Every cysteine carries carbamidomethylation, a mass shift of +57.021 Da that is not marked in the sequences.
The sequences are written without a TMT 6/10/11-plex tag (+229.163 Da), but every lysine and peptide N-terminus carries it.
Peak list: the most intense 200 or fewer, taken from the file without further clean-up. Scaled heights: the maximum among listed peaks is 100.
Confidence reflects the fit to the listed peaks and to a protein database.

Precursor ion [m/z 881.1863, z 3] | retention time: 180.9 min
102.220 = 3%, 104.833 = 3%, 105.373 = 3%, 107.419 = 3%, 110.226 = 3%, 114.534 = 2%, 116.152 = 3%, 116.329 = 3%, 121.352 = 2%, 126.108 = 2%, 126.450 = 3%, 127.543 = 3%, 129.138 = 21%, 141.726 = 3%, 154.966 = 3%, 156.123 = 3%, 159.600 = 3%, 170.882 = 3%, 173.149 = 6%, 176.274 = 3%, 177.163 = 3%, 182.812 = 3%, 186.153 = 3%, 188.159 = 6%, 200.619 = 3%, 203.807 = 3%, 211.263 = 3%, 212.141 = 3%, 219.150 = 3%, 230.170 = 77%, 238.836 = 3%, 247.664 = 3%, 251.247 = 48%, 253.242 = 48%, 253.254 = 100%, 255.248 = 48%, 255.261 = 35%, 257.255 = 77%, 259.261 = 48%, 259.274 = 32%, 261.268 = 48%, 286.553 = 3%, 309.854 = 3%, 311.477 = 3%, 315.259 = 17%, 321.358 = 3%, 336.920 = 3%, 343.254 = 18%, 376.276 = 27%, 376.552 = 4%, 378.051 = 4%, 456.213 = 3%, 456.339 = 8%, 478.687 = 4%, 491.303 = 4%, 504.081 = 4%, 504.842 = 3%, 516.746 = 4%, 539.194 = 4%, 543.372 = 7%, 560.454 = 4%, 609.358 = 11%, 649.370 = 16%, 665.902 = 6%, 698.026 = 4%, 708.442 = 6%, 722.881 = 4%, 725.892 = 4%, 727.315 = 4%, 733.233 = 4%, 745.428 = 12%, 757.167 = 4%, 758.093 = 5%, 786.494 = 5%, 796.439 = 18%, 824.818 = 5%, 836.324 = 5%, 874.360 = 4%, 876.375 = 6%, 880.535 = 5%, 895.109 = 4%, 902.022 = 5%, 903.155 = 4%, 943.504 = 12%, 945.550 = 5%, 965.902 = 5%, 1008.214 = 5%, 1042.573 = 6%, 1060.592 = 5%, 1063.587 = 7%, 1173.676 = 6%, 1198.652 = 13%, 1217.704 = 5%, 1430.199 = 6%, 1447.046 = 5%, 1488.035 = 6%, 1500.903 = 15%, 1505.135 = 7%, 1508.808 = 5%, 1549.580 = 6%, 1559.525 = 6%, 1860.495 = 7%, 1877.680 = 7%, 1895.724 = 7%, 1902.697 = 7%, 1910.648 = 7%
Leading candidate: IISSDKDLIGVVFFGTDK
Probability: 99%
Also possible: -
Modifications: only the fixed ones | Formula: C114[13C]12H204N23[15N]3O34 | Calculated mass: 2640.5347 Da | Mass error: +0.9 ppm | Share of listed intensity explained: 26% | Protein: DNA helicase (MGAL_10B081820, A0A8B6G8E2) | Location: 68-85 | Species: Mytilus galloprovincialis
Fragment matches: 129.14 = reporter ion; 230.17 = intact tag; 315.26 = a1; 343.25 = b1; 376.28 = y1; 456.34 = b2; 491.30 = y2; 543.37 = b3; 609.36 = b7²⁺; 649.37 = y4; 665.90 = b8²⁺; 745.43 = b5; 796.44 = y5; 943.50 = y6; 1042.57 = y7; 1198.65 = y9; 1217.70 = b7; 1500.90 = b10

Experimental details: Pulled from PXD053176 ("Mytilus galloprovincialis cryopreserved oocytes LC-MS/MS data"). Sampled organism(s): Mytilus galloprovincialis. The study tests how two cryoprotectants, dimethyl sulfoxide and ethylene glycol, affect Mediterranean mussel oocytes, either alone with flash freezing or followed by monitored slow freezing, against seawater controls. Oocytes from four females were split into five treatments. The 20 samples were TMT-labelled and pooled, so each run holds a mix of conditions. Recorded for this sample: material: oocytes; multiplexed conditions: seawater control, DMSO 1.5 M, ethylene glycol 1.5 M, each cryoprotectant with flash freezing or monitored slow freezing; fraction: 7. The protease here was trypsin. Acquired on LTQ Orbitrap Elite.